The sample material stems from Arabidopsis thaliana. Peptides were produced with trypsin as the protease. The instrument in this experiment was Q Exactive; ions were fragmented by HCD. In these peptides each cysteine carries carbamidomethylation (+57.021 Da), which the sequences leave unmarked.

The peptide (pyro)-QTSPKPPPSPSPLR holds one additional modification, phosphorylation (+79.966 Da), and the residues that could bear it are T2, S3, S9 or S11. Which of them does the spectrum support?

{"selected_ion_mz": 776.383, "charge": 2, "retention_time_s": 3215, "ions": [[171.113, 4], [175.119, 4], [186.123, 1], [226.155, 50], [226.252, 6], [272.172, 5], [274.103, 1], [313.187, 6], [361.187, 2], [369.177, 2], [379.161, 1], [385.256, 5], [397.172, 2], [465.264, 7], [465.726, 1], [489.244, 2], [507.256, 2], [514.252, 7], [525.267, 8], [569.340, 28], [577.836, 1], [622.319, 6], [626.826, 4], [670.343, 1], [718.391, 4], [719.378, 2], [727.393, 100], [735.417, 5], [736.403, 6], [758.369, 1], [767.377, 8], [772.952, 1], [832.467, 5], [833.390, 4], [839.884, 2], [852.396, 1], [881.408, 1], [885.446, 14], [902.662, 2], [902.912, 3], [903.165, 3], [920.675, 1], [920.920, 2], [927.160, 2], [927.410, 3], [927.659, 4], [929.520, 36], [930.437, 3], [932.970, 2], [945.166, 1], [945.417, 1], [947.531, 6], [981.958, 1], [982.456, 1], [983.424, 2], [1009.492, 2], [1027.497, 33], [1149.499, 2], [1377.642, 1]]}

Evidence: y5 at 569.340 and b9 at 983.424. Fits S9. Does not fit S11. Ion(s) y9^2 at 514.252, b5 at 525.267 and y9 at 1027.497: match for S9, no match for S3. y9^2 at 514.252, b5 at 525.267 and y9 at 1027.497 can be explained by S9 but not by T2. site: S9 | peptide: (pyro)-QTSPKPPPS(ph)PSPLR.

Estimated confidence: almost certain
Annotated peaks: 727.393 = precursor-98^2 | 226.155 = internal PK | 929.520 = y9-98 | 1027.497 = y9 | 569.340 = y5 | 885.446 = b9-98 | 525.267 = b5 | 767.377 = precursor-18^2 | 465.264 = y9-98^2 | 514.252 = y9^2 | 622.319 = b6 | 313.187 = internal SPK | 385.256 = y3 | 735.417 = y7-98 | 832.467 = y8-98 | 175.119 = y1 | 626.826 = y11^2 | 833.390 = y7 | 930.437 = y8 | 1149.499 = b11-18 | 369.177 = a4 | 983.424 = b9 | 507.256 = b5-18 | 719.378 = b7 | 1009.492 = y9-18 | 397.172 = b4 | 379.161 = b4-18 | 465.726 = y8^2 | 577.836 = y11-98^2 | 1377.642 = b13 | 670.343 = y12^2